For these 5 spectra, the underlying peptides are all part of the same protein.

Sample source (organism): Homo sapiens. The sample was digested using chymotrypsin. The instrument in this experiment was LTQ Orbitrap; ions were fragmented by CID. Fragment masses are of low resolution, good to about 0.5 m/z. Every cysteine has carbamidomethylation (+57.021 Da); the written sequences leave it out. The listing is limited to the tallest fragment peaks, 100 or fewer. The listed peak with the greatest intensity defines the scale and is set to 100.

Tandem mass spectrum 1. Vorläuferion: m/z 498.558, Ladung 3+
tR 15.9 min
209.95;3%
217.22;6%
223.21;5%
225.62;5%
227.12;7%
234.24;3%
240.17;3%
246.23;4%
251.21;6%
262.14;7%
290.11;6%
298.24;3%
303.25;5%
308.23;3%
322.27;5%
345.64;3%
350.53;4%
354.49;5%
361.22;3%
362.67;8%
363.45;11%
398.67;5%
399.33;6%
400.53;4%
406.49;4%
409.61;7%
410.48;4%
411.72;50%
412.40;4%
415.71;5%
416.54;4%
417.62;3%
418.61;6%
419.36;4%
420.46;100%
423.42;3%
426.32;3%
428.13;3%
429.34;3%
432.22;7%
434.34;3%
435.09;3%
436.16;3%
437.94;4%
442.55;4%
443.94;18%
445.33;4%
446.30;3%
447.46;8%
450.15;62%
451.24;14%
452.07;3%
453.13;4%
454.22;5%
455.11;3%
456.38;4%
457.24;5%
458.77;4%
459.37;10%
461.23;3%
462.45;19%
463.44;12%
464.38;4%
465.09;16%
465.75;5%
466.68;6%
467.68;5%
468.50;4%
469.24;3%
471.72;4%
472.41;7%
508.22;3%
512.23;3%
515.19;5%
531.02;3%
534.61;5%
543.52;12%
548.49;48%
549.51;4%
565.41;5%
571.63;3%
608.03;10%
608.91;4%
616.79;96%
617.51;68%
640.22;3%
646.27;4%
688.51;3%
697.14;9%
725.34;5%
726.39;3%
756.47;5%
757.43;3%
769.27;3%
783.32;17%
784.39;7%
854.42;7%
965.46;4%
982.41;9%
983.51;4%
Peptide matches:
- TCHIQECDKRF (0.99)
Peak labels:
450.15 → y3
725.34 → y5
363.45 → y5^2
854.42 → y6
982.41 → y7
548.49 → y8^2
616.79 → y9^2
411.72 → y9^3
697.14 → y10^2
262.14 → b2
512.23 → b4
640.22 → b5
769.27 → b6
443.94 → b10^3
608.03 → y9-H2O^2
465.09 → b7^2 or y10^3
451.24 → y3 iso1
726.39 → y5 iso1
983.51 → y7 iso1

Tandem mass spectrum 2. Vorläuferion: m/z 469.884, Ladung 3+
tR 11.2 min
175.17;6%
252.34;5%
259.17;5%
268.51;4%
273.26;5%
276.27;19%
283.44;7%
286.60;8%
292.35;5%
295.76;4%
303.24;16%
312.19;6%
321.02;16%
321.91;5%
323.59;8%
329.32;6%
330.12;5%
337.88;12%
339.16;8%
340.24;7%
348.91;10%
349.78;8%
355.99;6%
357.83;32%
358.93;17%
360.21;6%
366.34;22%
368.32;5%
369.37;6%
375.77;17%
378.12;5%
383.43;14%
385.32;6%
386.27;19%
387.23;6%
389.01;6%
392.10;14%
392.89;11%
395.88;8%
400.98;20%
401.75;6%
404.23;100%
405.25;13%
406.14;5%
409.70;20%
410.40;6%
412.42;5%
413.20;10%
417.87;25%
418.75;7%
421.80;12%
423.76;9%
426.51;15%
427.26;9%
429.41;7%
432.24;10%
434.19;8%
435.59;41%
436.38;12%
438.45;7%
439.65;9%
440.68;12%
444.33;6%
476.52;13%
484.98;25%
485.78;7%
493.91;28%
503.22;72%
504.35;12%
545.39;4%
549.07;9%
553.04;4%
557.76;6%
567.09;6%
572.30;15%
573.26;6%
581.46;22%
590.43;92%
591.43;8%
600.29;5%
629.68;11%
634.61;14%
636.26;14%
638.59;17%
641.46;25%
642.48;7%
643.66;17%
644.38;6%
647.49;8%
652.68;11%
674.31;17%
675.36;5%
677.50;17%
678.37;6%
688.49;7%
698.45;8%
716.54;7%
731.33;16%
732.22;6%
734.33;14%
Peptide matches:
- NNRCEGSSVQTR (0.99)
Peak labels:
175.17 → y1
276.27 → y2
404.23 → y3
677.50 → y6
734.33 → y7
385.32 → b3
545.39 → b4
674.31 → b5
337.88 → b5^2
731.33 → b6
366.34 → b6^2
409.70 → b7^2
386.27 → y3-H2O
432.24 → y8^2 or y11^3
590.43 → y5 or y10^2
405.25 → y3 iso1
675.36 → b5 iso1
678.37 → y6 iso1
732.22 → b6 iso1

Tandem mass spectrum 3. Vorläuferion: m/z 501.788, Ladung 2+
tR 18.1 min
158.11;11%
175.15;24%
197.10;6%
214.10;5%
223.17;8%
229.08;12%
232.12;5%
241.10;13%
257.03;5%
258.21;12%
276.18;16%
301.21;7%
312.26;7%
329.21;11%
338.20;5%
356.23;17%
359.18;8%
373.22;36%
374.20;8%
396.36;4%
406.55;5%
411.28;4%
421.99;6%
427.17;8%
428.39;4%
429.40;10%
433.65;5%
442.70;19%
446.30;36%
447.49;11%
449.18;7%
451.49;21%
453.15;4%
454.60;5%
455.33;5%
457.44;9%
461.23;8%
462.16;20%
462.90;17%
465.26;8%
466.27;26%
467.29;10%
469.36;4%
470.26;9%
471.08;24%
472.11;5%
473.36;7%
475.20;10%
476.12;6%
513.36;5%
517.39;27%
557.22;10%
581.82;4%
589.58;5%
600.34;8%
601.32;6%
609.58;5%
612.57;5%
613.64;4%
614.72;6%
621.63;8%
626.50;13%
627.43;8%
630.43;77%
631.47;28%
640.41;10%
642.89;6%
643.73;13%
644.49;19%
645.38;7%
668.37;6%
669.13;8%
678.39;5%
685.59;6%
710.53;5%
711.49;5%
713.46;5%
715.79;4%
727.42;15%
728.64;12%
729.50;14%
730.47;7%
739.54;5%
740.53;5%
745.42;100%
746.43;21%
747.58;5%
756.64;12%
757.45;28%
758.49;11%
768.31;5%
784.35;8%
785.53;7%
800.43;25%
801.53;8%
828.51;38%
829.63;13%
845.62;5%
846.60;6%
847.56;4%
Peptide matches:
- TRDLASIAR (0.99)
Peak labels:
175.15 → y1
359.18 → y3
446.30 → y4
517.39 → y5
630.43 → y6
745.42 → y7
451.49 → y8^2
258.21 → b2
373.22 → b3
644.49 → b6
757.45 → b7
828.51 → b8
158.11 → y1-NH3
727.42 → y7-H2O
241.10 → b2-NH3
356.23 → b3-NH3
469.36 → b4-NH3
729.50 → a7
374.20 → b3 iso1
447.49 → y4 iso1
631.47 → y6 iso1
645.38 → b6 iso1
746.43 → y7 iso1
758.49 → b7 iso1
829.63 → b8 iso1

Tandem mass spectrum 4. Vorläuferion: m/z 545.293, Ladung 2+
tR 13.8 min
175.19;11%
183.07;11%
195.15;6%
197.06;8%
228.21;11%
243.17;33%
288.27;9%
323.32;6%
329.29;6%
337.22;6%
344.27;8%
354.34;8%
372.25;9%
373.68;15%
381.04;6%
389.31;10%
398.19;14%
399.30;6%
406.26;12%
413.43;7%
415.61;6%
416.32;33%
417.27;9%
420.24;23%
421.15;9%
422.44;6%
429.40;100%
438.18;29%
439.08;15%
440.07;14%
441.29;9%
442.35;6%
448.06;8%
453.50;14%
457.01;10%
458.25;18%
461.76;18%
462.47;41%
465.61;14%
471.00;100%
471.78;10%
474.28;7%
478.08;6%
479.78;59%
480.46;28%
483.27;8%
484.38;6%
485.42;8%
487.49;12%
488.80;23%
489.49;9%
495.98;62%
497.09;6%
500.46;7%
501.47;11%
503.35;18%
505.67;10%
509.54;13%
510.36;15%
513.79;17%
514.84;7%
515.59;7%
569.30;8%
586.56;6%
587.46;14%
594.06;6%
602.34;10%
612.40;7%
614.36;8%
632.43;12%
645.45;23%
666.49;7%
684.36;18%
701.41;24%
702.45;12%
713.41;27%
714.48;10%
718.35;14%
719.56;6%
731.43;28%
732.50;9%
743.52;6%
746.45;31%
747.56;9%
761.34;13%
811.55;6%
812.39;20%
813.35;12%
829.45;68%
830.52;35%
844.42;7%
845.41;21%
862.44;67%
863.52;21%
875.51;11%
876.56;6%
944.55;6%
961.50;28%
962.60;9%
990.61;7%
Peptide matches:
- KVTEENKEL (0.99)
Peak labels:
389.31 → y3
503.35 → y4
632.43 → y5
761.34 → y6
862.44 → y7
961.50 → y8
228.21 → b2
329.29 → b3
458.25 → b4
701.41 → b6
829.45 → b7
479.78 → b8^2
614.36 → y5-H2O
844.42 → y7-H2O
845.41 → y7-NH3
944.55 → y8-NH3
569.30 → b5-H2O
684.36 → b6-NH3
811.55 → b7-H2O
812.39 → b7-NH3
243.17 → y2-H2O or y4-H2O^2
372.25 → y3-NH3 or y6-H2O^2
702.45 → b6 iso1
813.35 → b7-NH3 iso1
830.52 → b7 iso1
863.52 → y7 iso1
962.60 → y8 iso1

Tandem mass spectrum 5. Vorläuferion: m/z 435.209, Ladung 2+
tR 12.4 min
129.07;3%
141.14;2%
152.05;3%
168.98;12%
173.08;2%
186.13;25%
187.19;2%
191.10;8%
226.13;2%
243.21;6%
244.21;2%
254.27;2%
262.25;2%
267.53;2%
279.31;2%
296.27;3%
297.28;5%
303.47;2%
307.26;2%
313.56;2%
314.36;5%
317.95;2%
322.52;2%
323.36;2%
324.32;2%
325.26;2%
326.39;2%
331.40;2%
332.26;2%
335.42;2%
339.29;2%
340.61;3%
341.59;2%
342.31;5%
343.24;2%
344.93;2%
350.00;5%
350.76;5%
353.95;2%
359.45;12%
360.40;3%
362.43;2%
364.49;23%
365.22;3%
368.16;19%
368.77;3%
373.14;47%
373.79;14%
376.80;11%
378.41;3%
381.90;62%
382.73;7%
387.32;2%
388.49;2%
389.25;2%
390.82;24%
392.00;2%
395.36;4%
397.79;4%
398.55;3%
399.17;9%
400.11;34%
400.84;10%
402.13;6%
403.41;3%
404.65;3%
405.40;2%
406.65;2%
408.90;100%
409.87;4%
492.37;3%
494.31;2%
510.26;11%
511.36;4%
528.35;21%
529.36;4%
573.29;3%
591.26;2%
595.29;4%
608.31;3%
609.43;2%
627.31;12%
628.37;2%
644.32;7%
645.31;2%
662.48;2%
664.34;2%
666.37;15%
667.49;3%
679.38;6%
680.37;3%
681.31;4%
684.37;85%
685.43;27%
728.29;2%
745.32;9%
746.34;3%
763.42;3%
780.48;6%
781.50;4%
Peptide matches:
- GQGVEHATA (0.99)
Peak labels:
191.10 → y2
262.25 → y3
399.17 → y4
528.35 → y5
627.31 → y6
684.37 → y7
186.13 → b2
243.21 → b3
342.31 → b4
608.31 → b6
679.38 → b7
780.48 → b8
390.82 → b8^2
510.26 → y5-H2O
666.37 → y7-H2O
168.98 → b2-NH3
226.13 → b3-NH3
325.26 → b4-NH3
763.42 → b8-NH3
381.90 → b8-H2O^2
511.36 → y5-H2O iso1
529.36 → y5 iso1
628.37 → y6 iso1
667.49 → y7-H2O iso1
680.37 → b7 iso1
685.43 → y7 iso1

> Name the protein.
Thrombospondin-1 (THBS1, P07996).

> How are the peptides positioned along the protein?
TRDLASIAR (188-196), KVTEENKEL (300-308), NNRCEGSSVQTR (410-421), TCHIQECDKRF (422-432), GQGVEHATA (631-639).

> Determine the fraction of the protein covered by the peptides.
50 of 1170 residues covered (4%).